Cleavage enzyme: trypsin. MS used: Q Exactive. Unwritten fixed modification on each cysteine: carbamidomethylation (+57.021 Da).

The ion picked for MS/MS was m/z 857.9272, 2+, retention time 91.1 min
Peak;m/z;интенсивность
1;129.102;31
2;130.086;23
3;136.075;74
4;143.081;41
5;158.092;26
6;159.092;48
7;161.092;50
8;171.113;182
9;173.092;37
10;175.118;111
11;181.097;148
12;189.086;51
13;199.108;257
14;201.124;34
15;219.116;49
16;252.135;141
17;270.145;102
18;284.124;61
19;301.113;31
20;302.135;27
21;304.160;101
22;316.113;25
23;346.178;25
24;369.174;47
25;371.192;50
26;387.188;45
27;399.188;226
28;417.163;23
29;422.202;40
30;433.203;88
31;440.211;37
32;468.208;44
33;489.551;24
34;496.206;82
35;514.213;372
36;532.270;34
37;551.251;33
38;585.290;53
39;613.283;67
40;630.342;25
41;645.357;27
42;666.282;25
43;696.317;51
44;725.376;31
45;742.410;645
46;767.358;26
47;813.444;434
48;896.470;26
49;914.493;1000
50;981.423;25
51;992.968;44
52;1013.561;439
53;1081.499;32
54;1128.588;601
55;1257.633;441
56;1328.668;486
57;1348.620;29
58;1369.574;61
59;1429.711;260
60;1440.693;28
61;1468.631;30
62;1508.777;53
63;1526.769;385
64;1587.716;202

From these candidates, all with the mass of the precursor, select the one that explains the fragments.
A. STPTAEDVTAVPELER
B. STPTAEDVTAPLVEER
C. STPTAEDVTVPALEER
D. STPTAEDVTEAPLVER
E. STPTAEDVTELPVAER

B fits best. Count of matched b and y ions: 13 for A, 16 for B, 13 for C, 12 for D and 12 for E.

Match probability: 0.99
Peak assignments:
- y1-NH3, 158.092
- a2, 161.092
- int TP-CO, 171.113
- int TA, 173.092
- y1, 175.118
- int TP-H2O, 181.097
- b2, 189.086
- int TP, 199.108
- int VT, 201.124
- int PTA-H2O, 252.135
- int PTA, 270.145
- int TAE-H2O, 284.124
- int TAE, 302.135
- y2, 304.160
- int AED, 316.113
- b4-H2O, 369.174
- int TPTA, 371.192
- b4, 387.188
- int PTAE, 399.188
- int TAED, 417.163
- y3, 433.203
- b5-H2O, 440.211
- int PTAED, 514.213
- y4, 532.270
- int PTAEDV, 613.283
- y5, 645.357
- y6-NH3, 725.376
- y6, 742.410
- y7, 813.444
- y8-H2O, 896.470
- y8, 914.493
- y9, 1013.561
- y10, 1128.588
- y11, 1257.633
- y12, 1328.668
- y13, 1429.711
- y14-H2O, 1508.777
- y14, 1526.769